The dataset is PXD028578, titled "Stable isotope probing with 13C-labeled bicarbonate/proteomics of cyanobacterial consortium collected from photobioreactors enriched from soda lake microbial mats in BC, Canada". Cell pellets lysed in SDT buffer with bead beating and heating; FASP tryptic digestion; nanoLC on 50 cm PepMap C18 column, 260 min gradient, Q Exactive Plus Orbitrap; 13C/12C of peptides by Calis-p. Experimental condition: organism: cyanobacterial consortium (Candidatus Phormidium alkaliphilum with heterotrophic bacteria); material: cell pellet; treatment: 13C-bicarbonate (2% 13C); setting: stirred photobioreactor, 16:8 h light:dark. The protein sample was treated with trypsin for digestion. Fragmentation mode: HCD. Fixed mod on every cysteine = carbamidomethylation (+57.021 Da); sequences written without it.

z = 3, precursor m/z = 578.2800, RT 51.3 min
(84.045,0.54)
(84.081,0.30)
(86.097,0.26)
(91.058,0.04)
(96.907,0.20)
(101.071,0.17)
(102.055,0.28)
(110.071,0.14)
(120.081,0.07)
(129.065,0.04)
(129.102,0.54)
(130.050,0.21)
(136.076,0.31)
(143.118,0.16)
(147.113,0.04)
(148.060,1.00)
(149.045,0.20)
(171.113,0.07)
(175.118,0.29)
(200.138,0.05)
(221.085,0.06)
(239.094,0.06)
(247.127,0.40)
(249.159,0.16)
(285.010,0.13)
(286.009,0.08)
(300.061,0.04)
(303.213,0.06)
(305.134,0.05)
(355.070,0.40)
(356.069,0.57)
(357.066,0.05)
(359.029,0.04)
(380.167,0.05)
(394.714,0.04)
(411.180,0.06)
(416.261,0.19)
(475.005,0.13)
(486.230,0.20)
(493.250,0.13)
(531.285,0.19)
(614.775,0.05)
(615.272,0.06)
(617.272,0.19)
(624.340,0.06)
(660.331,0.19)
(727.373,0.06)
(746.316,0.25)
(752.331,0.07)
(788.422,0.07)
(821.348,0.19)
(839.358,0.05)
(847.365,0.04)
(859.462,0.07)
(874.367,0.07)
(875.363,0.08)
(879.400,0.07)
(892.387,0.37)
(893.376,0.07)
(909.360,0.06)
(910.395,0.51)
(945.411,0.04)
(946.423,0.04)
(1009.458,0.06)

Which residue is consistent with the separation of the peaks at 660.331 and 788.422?
The residue mass of lysine (K) is 128.095, which matches the gap of 128.091.

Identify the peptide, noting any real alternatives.
RAEEMEQAKEDLQR (0.99)

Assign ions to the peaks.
[(84.05, "imm E-H2O"), (84.08, "imm K-NH3"), (175.12, "y1"), (102.06, "imm E"), (86.10, "imm L/I"), (746.32, "b6"), (486.23, "b4"), (531.29, "y4"), (660.33, "y5"), (617.27, "b5"), (416.26, "y3"), (101.07, "imm Q"), (874.37, "b7"), (859.46, "y7"), (788.42, "y6"), (394.71, "y6++"), (945.41, "b8")]

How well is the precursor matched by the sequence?
Compared with the calculated m/z (578.2809), the error amounts to -1.6 ppm.

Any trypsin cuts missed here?
2 altogether: after R1 and K9.

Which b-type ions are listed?
b4, b5, b6, b7 and b8.

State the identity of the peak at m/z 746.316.
Ion: b6. m/z: 746.316. Corresponds to the first 6 residues (RAEEME), charge 1+.